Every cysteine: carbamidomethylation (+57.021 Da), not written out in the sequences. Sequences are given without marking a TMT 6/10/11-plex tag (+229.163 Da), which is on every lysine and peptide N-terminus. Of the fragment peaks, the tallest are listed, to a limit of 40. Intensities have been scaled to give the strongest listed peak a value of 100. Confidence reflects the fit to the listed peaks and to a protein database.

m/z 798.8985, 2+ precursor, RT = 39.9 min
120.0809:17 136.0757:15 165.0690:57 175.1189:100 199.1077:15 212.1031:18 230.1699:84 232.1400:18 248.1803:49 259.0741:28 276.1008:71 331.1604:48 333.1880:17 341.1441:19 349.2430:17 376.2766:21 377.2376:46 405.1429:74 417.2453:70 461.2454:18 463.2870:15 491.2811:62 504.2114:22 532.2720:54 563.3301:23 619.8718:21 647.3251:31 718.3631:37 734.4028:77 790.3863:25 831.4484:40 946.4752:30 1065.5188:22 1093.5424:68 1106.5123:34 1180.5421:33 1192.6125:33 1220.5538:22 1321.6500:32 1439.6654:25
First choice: FNPSQFDDLER
Confidence: 99%
Next best: -
Modified residues: only the fixed ones
Chemical formula: C68[13C]4H106N17[15N]O23
Theoretical neutral mass: 1595.7783 Da
Mass error: +2.6 ppm
Explained intensity: 40%
Bonds covered: 5 of 10
Precursor neutral mass: 1595.782 Da
Residues whose order the peaks leave open: P3-D7, L9-E10
Fragment matches: 175.1189 [y1]; 230.1699 [whole tag]; 417.2453 [y3]; 491.2811 [b2]; 532.2720 [y4]; 377.2376 [b1]; 1106.5123 [y9]; 1180.5421 [b8]; 790.3863 [parent-NH3++]; 1065.5188 [b7]; 1220.5538 [y10]; 120.0809 [imm F]; 349.2430 [a1]; 463.2870 [a2]

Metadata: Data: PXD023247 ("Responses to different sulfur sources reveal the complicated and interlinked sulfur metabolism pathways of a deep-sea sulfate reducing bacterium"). Organism: Oceanidesulfovibrio marinus. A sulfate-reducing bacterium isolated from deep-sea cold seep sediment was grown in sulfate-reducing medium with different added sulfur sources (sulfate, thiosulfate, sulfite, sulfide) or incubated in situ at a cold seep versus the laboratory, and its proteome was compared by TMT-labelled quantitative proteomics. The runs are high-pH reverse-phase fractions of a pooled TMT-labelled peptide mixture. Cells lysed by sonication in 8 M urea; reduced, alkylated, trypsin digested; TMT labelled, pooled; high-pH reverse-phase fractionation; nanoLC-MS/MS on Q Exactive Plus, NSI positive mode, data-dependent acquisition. Recorded for this sample: run type: fraction series; strain: CS1; material: cells. The proteins underwent trypsin digestion. Which instrument and fragmentation? Q Exactive Plus and HCD.